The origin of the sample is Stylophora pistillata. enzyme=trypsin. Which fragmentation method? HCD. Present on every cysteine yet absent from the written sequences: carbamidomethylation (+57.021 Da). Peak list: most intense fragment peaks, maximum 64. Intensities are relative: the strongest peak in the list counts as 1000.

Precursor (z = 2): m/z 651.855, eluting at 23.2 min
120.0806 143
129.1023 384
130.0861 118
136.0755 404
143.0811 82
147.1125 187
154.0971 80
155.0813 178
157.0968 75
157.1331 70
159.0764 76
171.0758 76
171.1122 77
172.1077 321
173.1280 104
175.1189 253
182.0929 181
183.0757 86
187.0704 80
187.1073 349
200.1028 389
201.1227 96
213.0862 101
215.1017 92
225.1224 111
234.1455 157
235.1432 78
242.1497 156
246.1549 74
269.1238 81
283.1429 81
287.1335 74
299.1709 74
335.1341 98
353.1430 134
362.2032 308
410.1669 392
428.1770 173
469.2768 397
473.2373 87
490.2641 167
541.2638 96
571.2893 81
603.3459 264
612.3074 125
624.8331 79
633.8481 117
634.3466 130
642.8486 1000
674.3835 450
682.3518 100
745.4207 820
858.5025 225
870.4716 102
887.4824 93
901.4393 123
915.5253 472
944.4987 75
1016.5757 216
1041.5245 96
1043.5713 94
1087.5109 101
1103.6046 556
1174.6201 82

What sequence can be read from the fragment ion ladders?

A precursor at m/z 651.855 with charge 2+ means a neutral mass of 1301.695 Da.

y series, reading in from the C-terminus, initial value water plus a proton (19.018):
y1 147.1125: +128.0947 = K
y2 234.1455: +87.0330 = S
y(n) 362.2032: +128.0577 = a gap (could be Q, or A + G, in either order)
y(n) 490.2641: +128.0609 = Q
y(n) 603.3459: +113.0818 = L/I
y(n) 674.3835: +71.0376 = A
y(n) 745.4207: +71.0372 = A
y(n) 858.5025: +113.0818 = L/I
y(n) 915.5253: +57.0228 = G
y(n) 1016.5757: +101.0504 = T
y(n) 1103.6046: +87.0289 = S
From the final y ion to the whole peptide (MH+): 199.10 = a gap (could be A + Q, in either order)

From a start of one proton (1.007), the b ions read from the N-terminal end:
b2 200.1028: +199.0955 = a gap (could be A + Q, in either order)
b3 287.1335: +87.0307 = S

Together the steps give [199.0955 Da]STGLAALQ[128.0577 Da]SK, with each open stretch written as its mass. Read L as L or I.

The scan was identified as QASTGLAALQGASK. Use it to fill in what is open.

199.0955 = QA (calculated 199.096)
128.0577 = GA (calculated 128.059)
Its calculated mass is 1301.694 Da, and the precursor gives 1301.695.

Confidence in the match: almost certain, 99%
Assignments: y1-H2O = 129.1023, y1-NH3 = 130.0861, internal AA = 143.0811, y1 = 147.1125, internal AS = 159.0764, internal GL = 171.1122, a2 = 172.1077, b2-H2O = 182.0929, b2-NH3 = 183.0757, b2 = 200.1028, y2 = 234.1455, internal LQ = 242.1497, b3-H2O = 269.1238, b3 = 287.1335, internal LQG = 299.1709, y4 = 362.2032, b5-NH3 = 428.1770, y5-NH3 = 473.2373, y5 = 490.2641, b6-NH3 = 541.2638, y6 = 603.3459, parent-H2O++ = 642.8486, y7 = 674.3835, b8-H2O = 682.3518, y8 = 745.4207, y9 = 858.5025, y10 = 915.5253, y11 = 1016.5757, y12 = 1103.6046